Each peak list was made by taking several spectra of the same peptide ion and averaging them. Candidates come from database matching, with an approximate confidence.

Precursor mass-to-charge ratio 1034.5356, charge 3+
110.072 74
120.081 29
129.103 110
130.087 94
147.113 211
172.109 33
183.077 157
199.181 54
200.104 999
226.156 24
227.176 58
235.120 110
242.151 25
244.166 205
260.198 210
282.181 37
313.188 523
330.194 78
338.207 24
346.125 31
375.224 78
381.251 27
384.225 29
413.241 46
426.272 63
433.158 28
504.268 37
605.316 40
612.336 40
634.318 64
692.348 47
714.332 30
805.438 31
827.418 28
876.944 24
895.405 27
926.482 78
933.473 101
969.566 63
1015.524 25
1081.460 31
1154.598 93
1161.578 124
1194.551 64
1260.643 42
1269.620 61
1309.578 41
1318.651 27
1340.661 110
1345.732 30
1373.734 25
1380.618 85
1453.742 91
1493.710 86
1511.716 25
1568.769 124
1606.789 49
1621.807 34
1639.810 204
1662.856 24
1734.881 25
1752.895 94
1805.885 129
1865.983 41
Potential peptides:
1. NPEAM[Oxidation]AASLKAQLLTDLADLDVLSTEDLK, probability 0.90
Chemical formula: C133H225N33O49S
Share of listed intensity explained: 16%
Backbone bonds with an ion: 7 of 28
Order not fixed by the main ion series: N1-V22
Ions assigned:
- 147.113: y1
- 260.198: y2
- 375.224: y3
- 504.268: y4
- 605.316: y5
- 692.348: y6
- 805.438: y7
- 129.103: y1-H2O
- 130.087: y1-NH3
- 827.418: b16-NH3^2

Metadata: Sample origin: Escherichia coli. Spectra were acquired by HCD fragmentation.